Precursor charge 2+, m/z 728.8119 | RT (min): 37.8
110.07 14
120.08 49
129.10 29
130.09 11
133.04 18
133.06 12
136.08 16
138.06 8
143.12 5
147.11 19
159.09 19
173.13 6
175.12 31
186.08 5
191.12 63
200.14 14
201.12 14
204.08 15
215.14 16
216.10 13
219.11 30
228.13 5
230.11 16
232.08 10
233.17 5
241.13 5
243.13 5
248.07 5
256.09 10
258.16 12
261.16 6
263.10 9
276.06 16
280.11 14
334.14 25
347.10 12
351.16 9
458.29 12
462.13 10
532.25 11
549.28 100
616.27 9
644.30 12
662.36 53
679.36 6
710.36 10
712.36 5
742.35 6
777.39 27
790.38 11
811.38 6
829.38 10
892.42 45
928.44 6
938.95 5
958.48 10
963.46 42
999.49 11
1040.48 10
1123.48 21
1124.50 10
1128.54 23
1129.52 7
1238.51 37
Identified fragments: 175.12: y1 | 549.28: y4 | 662.36: y5 | 777.39: y6 | 892.42: y7 | 963.46: y8 | 1123.48: y9 | 1238.51: y10 | 219.11: b2 | 334.14: b3 | 532.25: y4-NH3 | 191.12: a2 | 232.08: int C[Carbamidomethyl]A | 248.07: int DC[Carbamidomethyl]-CO | 263.10: int FD | 276.06: int DC[Carbamidomethyl] | 347.10: int DC[Carbamidomethyl]A | 462.13: int DC[Carbamidomethyl]AD | 120.08: imm. F | 133.04: imm. C(cam) | 136.08: imm. Y
Top candidate: AFDC[Carbamidomethyl]ADDLPNYR
Estimated probability: 0.99
Molecular formula: C62H89N17O22S
Explained intensity: 58%
Source protein: Chitin-binding type-2 domain-containing protein (PSYICH_LOCUS1062, A0A9P0G5L7)
Location: 27-38
Measured neutral mass: 1455.609 Da
Residues the ladder does not order: A1-F2, P9-Y11

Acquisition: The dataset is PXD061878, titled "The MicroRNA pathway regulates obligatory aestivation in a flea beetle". The sample analysed here came from Psylliodes chrysocephalus. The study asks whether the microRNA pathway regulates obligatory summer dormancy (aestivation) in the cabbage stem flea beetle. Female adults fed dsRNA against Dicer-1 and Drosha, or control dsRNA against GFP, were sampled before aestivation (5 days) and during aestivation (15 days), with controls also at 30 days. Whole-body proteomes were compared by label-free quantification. Sample conditions: material: whole body, adult females (pool of 4). For digestion, trypsin was used. Setup: Q Exactive, HCD.